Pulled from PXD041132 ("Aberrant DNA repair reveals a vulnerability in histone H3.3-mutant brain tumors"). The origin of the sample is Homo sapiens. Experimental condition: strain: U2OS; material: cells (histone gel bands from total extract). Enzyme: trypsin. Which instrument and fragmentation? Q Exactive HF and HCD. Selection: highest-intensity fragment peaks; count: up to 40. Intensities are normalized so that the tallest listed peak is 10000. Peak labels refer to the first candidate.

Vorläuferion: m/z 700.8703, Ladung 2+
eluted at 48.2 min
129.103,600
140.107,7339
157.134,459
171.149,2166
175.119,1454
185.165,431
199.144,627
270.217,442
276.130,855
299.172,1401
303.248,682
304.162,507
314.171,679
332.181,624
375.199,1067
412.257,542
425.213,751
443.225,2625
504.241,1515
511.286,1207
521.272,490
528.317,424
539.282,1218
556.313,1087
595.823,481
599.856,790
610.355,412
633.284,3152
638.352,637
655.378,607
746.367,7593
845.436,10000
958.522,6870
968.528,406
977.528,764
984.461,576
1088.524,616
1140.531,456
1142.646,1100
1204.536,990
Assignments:
  175.119 y1
  299.172 internal-NK[+56.0262]
  304.162 y2
  375.199 y3
  412.257 internal-NK[+56.0262]L
  425.213 b4-H2O
  443.225 b4
  504.241 y4
  528.317 a5
  539.282 b5-NH3
  556.313 b5
  633.284 y5
  638.352 b6-NH3
  655.378 b6
  746.367 y6
  845.436 y7
  958.522 y8
  1142.646 y9
Putative IDs:
1) GSNK[+56.0262]LVIEEAER (90%)
Chemical formula: C59H101N17O22
Calculated monoisotopic mass: 1399.7307 Da
Precursor mass error: -3.3 ppm
Cleavages seen: 9 of 11
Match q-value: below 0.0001
Protein: T-complex protein 1 subunit delta (CCT4, P50991)
Position in protein: 392-403
Species: Homo sapiens
Measured neutral mass: 1399.726 Da
Residues the ladder does not order: G1-N3